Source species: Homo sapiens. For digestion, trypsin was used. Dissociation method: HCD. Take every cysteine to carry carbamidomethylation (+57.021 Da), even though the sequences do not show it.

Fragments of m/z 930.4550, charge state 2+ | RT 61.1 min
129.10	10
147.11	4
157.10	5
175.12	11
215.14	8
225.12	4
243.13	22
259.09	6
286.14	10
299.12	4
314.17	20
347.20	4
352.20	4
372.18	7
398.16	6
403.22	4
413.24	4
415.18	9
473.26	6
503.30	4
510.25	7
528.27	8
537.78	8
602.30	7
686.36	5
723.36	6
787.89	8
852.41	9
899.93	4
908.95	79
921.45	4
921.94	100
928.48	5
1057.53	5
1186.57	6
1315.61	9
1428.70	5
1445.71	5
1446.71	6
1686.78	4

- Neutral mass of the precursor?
  Using (m/z − 1.00728) × 2, the mass is 1858.895 Da.

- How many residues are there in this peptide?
  Residues: 15.

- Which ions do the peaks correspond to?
  175.12 y1 | 347.20 y3 | 503.30 y4 | 473.26 y8^2 | 537.78 y9^2 | 602.30 y10^2 | 723.36 y12^2 | 787.89 y13^2 | 852.41 y14^2 | 157.10 b1 | 286.14 b2 | 415.18 b3 | 528.27 b4 | 686.36 y6-NH3 | 928.48 y8-NH3 | 1057.53 y9-NH3 | 1186.57 y10-NH3 | 1315.61 y11-NH3 | 1428.70 y12-NH3 | 1686.78 y14-NH3 | 510.25 b4-H2O | 129.10 a1 | 921.45 precursor-H2O^2 | 921.94 precursor-NH3^2 | 215.14 int(EL-CO) | 225.12 int(EL-H2O) | 243.13 int(EL) | 259.09 int(EE) | 314.17 int(LEA) | 372.18 int(EEL)

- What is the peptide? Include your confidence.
  [+43.0058]-IEELEEELEAERTAR [firm, 99%]

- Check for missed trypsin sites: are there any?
  1, on the C-terminal side of R12.

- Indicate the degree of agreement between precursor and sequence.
  m/z (calc) = 930.4527; error = +2.5 ppm.

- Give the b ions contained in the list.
  b1, b2, b3 and b4.

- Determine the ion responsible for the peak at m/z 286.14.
  The m/z 286.14 peak is b2, meaning the first 2 residues (IE), charge 1+.